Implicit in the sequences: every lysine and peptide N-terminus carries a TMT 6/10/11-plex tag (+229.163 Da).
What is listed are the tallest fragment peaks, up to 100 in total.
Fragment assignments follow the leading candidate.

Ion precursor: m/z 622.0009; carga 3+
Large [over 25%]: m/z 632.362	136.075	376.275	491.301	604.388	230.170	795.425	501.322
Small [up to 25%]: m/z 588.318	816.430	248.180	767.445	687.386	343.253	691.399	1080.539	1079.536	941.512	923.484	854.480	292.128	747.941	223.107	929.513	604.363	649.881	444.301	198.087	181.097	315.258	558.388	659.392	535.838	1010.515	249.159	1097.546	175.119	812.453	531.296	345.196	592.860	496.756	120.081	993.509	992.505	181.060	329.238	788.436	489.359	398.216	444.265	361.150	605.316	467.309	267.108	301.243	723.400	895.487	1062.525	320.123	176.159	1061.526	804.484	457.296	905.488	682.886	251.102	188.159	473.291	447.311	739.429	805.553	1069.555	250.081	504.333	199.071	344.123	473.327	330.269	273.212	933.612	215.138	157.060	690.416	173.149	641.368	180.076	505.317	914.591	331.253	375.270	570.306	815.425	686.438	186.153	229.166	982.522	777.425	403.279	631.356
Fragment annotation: y1+ (376.275), y2+ (491.301), y3+ (604.388), y4+ (767.445), y5+ (854.480), y6+ (941.512), b1+ (343.253), b2+ (444.301), b3+ (501.322), b4+ (632.362), b5+ (795.425), b6+ (923.484), b7+ (1010.515), b8+ (1097.546), y2-H2O+ (473.291), b7-H2O+ (992.505), b8-H2O+ (1079.536), a1+ (315.258), a3+ (473.327), a4+ (604.363), a6+ (895.487), a7+ (982.522), a8+ (1069.555), internal SY-CO (223.107), internal SY (251.102), internal YQ (292.128), immonium Y (136.075), cleaved tag (230.170), b7-H2O+ 13C (993.509), b8-H2O+ 13C (1080.539)
Candidate: ITGMYQSSYLDK, 0.99
Molecular formula: C78[13C]8H136N16[15N]2O25S
Monoisotopic mass: 1862.9854 Da
Precursor error: -2.4 ppm
Intensity explained: 71%
Bonds covered: 11 of 11
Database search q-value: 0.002
Neutral mass: 1862.981 Da

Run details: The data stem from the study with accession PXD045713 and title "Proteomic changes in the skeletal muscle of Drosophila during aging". The specimen is from Drosophila melanogaster. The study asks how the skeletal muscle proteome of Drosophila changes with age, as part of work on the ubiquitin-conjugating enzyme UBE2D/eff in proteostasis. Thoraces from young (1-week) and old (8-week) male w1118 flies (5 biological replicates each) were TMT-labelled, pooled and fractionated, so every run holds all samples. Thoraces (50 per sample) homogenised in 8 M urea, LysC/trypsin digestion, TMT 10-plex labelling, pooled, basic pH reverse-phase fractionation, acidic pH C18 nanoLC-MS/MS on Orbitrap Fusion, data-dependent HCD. The digest was prepared with trypsin. Spectra from Orbitrap Fusion, fragmentation method HCD.